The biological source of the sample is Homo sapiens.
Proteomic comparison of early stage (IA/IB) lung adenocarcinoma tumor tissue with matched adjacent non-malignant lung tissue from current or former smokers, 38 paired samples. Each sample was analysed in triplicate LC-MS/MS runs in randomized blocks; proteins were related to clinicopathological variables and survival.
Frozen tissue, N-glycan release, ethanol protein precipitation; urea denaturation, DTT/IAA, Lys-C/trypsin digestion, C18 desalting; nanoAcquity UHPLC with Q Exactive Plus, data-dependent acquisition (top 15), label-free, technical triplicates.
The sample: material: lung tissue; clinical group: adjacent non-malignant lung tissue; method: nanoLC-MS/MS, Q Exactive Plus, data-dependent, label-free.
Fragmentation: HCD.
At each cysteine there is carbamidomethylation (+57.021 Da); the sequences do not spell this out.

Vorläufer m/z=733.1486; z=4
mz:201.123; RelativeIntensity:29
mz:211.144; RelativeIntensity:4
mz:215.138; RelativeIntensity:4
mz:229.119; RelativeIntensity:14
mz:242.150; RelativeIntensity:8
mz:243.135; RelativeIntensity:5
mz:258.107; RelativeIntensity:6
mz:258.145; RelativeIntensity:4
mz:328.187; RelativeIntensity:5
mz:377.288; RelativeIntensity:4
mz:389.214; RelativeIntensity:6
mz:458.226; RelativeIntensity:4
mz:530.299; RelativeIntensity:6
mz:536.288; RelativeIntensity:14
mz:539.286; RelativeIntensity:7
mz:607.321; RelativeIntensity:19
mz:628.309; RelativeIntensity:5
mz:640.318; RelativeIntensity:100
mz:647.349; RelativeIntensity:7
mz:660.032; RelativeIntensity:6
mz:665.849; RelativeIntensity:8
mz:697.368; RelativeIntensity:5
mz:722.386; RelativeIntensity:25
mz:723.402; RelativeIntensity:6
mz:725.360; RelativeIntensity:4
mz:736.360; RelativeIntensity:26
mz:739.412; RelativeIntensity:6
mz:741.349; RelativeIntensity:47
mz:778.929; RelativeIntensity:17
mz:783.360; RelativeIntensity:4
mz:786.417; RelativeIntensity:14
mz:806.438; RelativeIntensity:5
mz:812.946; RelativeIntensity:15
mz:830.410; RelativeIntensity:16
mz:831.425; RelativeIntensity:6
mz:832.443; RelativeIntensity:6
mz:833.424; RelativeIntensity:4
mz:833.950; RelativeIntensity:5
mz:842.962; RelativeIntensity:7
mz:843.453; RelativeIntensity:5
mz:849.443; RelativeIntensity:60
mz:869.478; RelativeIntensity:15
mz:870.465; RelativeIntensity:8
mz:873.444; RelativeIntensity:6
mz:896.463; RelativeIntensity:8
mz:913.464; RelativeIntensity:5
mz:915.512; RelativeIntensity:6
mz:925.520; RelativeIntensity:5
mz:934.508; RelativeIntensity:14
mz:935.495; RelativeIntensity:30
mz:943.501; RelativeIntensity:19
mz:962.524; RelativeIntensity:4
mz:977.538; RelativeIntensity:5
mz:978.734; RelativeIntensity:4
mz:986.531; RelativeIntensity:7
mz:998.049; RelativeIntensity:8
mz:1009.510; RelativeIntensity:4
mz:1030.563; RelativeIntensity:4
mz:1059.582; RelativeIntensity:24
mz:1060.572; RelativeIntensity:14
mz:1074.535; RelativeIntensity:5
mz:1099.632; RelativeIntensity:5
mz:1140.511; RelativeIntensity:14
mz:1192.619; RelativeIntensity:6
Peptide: KDTSITGELEKQLLQANPILEAFGNAK at M+1 (high)
Chemical formula: C129H214N34O43
Share of listed intensity explained: 40%
Order not fixed by the main ion series: K1-E10, K11-Q12, A16-N17, G24-K27
Interpreted peaks: {"y2-NH3": 201.12, "y4": 389.21, "y10^2": 530.30, "y5": 536.29, "y6": 607.32, "b12^2": 665.85, "b13^2": 722.39, "y7": 736.36, "b14^2": 778.93, "y8-H2O": 831.43, "b15-H2O^2": 833.95, "b15^2": 842.96, "y8": 849.44, "b16-H2O^2": 869.48, "b17^2": 935.50, "y9": 962.52, "y10": 1059.58, "b10": 1074.54}